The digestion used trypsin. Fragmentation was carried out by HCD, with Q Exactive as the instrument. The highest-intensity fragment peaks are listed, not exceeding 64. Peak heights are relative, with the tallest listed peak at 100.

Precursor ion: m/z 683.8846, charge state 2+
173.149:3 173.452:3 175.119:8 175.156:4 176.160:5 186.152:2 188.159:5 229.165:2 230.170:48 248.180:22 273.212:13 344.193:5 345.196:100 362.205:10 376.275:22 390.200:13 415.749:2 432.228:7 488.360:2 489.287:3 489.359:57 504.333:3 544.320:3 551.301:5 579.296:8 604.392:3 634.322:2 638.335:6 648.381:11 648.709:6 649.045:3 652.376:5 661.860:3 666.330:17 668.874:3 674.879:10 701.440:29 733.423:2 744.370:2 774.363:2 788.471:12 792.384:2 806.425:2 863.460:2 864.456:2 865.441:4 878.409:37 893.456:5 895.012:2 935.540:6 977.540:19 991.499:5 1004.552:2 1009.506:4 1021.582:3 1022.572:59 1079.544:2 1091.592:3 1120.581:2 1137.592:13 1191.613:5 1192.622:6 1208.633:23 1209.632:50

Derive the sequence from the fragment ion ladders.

The precursor ion at m/z 683.8846 carries charge 2+, so its neutral mass is 1365.755 Da.

y series | from C-terminus | start H2O + H+ (19.018):
y1 376.275: +357.257 = K(+229.16)
y2 489.359: +113.084 = L/I
y3 604.392: +115.033 = D
y4 701.440: +97.048 = P
y5 788.471: +87.031 = S
y6 935.540: +147.069 = F
y7 1022.572: +87.032 = S
Gap between the last y ion and the whole peptide (MH+): 344.19 = possibly D, after taking off the terminal +229.16

With a proton (1.007) as the starting point, the b ladder from the N-terminus reads:
b1 345.196: +344.189 = possibly D, after taking off the terminal +229.16
b2 432.228: +87.032 = S
b3 579.296: +147.068 = F
b4 666.330: +87.034 = S
b6 878.409: +212.079 = possibly D + P
b7 991.499: +113.090 = L/I
From the last b ion to the whole peptide (MH+ - H2O): 357.25 = K(+229.16)

Putting the steps together: <gap 344.189>SFSPDLK(tmt). This is not a full sequence. Read L as L or I.

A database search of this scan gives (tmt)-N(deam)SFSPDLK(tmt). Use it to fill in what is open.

Gap 344.189 -> (tmt)-N(deam) (344.190)
The peptide's calculated mass is 1365.755 Da.

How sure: 99%
Labelled peaks: 230.170 cleaved tag; 345.196 b1+; 376.275 y1+; 432.228 b2+; 489.359 y2+; 551.301 a3+; 579.296 b3+; 604.392 y3+; 638.335 a4+; 666.330 b4+; 674.879 p-H2O++; 701.440 y4+; 788.471 y5+; 878.409 b6+; 935.540 y6+; 991.499 b7+; 1004.552 y7-H2O+; 1022.572 y7+